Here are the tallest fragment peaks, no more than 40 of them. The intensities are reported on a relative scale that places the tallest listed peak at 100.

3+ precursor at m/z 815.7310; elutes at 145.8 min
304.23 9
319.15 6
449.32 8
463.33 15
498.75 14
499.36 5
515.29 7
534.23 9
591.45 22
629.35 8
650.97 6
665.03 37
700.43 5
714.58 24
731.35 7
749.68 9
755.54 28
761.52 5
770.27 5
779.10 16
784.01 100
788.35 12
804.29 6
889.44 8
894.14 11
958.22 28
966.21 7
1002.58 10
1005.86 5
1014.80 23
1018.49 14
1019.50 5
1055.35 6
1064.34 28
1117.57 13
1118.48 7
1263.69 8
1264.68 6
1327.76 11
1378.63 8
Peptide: (+229.16)-GIDSEGHAANFVETEQIVHY
Confidence in the match: 99%
Mods: a TMT 6/10/11-plex tag on the N-terminus
Calculated monoisotopic mass: 2444.1811 Da
Precursor error: -4.1 ppm
Bond coverage: 13 of 19
Protein: Phosphatidylinositol-3-phosphatase SAC1 (Sacm1l, Q9ES21)
Organism: Rattus norvegicus
Precursor neutral mass: 2444.171 Da
Termini: one end was not made by the enzyme
What each peak is:
- 665.03: b11^2
- 755.54: b19^3
- 958.22: b16^2
- 1064.34: b18^2
- 714.58: b12^2
- 591.45: b10^2
- 779.10: b13^2
- 463.33: b7^2
- 498.75: b8^2
- 1018.49: y8
- 1117.57: y9
- 788.35: y6 or b6
- 894.14: b15^2
- 534.23: b9^2
- 889.44: y7
- 1378.63: y11
- 731.35: b5
- 515.29: b3
- 1118.48: y9 13C
- 966.21: y17^2
- 319.15: y2
- 1019.50: y8 13C

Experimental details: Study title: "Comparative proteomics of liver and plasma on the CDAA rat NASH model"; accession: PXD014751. Organism of origin: Rattus norvegicus. Rats were fed a choline-deficient L-amino acid-defined (CDAA) diet with cholesterol to induce NASH or a choline-supplemented (CSAA) control diet, and liver and plasma were profiled by TMT proteomics at 12 weeks to find fibrosis-predictive plasma biomarkers. Healthy and diseased animals were distributed equally across TMT plexes, and the results were integrated with liver RNA-Seq and histology. Conditions of this sample: strain: Han Wistar (RjHan:WI); time: 12 weeks on diet; diet: CDAA and CSAA animals mixed in one TMT plex. The protease here was trypsin. Tandem mass spectra were obtained on Orbitrap Fusion Lumos by means of CID fragmentation. Low-resolution MS/MS; allow 0.5 m/z on fragment masses.